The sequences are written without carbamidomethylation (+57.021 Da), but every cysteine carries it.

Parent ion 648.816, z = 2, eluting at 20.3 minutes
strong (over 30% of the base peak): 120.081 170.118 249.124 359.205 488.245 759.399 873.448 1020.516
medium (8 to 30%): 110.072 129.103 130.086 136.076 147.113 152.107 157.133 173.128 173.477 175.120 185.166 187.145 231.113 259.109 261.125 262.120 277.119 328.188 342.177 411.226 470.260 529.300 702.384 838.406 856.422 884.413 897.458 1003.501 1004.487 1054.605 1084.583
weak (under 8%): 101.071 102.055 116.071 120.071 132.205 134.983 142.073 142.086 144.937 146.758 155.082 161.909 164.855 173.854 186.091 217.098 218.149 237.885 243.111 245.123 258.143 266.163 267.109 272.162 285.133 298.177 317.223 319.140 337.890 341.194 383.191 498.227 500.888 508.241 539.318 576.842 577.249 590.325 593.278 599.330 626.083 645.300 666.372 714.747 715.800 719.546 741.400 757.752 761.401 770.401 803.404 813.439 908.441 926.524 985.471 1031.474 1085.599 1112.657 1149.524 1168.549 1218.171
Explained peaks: 175.12 is y1+ +R, 359.21 is y3+ +PS, 488.25 is y4+ +E, 702.38 is y5+ +K(hib), 759.40 is y6+ +G, 873.45 is y7+ +N, 1020.52 is y8+ +F, 277.12 is b2+ +EF, 245.12 is y2-NH3+, 341.19 is y3-H2O+, 342.18 is y3-NH3+, 741.40 is y6-H2O+, 856.42 is y7-NH3+, 259.11 is b2-H2O+, 577.25 is b5-H2O+, 102.06 is a1+, 249.12 is a2+, 262.12 is internal-FN, 272.16 is internal-GK(hib), 319.14 is internal-FNG, 120.08 is Imm-F
Plausible peptides: {"EFFNGK(hib)EPSR": 0.90}
PTMs: hydroxyisobutyrylation on K6; Formula: C58H85N15O19; Monoisotopic mass: 1295.6146 Da; Bonds covered: 7 of 9; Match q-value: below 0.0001; Protein match: Endoplasmic reticulum chaperone BiP (Hspa5, P20029); Location: 378-387

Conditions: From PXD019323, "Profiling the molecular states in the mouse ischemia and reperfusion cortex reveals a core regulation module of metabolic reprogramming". Sample species: Mus musculus. Protein cleavage by trypsin. Instrument = Q Exactive Plus; fragmentation = HCD.